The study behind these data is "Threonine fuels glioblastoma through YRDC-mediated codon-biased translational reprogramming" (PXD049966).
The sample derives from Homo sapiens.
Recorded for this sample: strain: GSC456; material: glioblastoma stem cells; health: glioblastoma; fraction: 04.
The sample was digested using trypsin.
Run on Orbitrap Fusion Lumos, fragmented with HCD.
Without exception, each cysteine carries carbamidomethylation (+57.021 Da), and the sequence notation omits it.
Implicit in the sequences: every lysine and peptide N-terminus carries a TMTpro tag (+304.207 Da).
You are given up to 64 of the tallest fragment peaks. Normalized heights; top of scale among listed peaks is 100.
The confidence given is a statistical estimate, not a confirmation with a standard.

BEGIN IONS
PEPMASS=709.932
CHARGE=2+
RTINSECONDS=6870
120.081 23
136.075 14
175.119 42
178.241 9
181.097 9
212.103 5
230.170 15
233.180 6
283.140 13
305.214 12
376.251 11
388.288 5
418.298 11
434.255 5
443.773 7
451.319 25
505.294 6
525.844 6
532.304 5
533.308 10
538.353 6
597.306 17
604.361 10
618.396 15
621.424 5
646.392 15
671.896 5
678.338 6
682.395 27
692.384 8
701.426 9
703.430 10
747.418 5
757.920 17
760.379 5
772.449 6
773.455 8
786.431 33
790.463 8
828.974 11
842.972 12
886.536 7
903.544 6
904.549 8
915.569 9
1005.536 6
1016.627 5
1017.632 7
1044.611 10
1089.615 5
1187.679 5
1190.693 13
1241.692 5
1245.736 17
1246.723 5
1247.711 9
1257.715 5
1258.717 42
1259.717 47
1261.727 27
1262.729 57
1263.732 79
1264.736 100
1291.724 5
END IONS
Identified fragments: 175.12 y1, 376.25 b1, 505.29 b2, 604.36 b3, 703.43 b4, 790.46 b5, 903.54 b6, 1016.63 b7, 772.45 b5-H2O, 305.21 whole tag
Sequence: AEVVSLLLDR
Probability correct: 90%
Next best: none found
Modifications: only the fixed ones
Chemical formula: C57[13C]7H112N14[15N]2O19
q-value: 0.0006
Species: Homo sapiens